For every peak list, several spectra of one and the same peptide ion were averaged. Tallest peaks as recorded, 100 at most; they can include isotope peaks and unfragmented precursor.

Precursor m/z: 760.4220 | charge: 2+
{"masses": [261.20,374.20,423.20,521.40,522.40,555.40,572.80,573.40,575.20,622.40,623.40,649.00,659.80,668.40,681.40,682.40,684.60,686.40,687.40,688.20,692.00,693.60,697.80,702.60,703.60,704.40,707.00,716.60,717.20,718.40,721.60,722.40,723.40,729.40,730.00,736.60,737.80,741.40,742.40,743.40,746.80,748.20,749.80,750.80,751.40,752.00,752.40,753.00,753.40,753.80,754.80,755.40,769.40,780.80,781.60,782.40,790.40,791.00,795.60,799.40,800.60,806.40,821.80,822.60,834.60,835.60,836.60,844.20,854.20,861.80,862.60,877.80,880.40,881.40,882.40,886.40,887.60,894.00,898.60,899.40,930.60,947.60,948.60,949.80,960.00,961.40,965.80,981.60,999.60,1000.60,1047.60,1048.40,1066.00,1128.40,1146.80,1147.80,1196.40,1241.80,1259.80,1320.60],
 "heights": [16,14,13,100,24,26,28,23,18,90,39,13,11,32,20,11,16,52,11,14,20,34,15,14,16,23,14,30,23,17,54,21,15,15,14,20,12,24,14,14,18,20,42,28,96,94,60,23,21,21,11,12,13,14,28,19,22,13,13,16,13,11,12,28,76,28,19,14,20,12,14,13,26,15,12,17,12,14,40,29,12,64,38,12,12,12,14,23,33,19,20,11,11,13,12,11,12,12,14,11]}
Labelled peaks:
m/z 261.20: y2 +NK
m/z 374.20: y3 +L
m/z 521.40: y4 +F
m/z 622.40: y5 +T
m/z 721.60: y6 +V
m/z 834.60: y7 +I
m/z 947.60: y8 +I
m/z 573.40: b6
m/z 686.40: b7 +I
m/z 799.40: b8 +I
m/z 898.60: b9 +V
m/z 999.60: b10 +T
m/z 1259.80: b12 +FL
m/z 930.60: y8-NH3
m/z 668.40: b7-H2O
m/z 981.60: b10-H2O
m/z 751.40: precursor-H2O²⁺
m/z 522.40: y4 iso1
m/z 623.40: y5 iso1
m/z 687.40: b7 iso1
m/z 722.40: y6 iso1
m/z 835.60: y7 iso1
m/z 899.40: b9 iso1
m/z 948.60: y8 iso1
m/z 1000.60: b10 iso1
Hits:
1. AETGDVIIVTFLNK (prob. 99%)
Mods: none | Calculated mass: 1518.8294 Da | Residues the ladder does not order: A1-V6, N13-K14

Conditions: Sample origin: Danio rerio. These are CID spectra. Fragment m/z values are accurate only to about 0.5.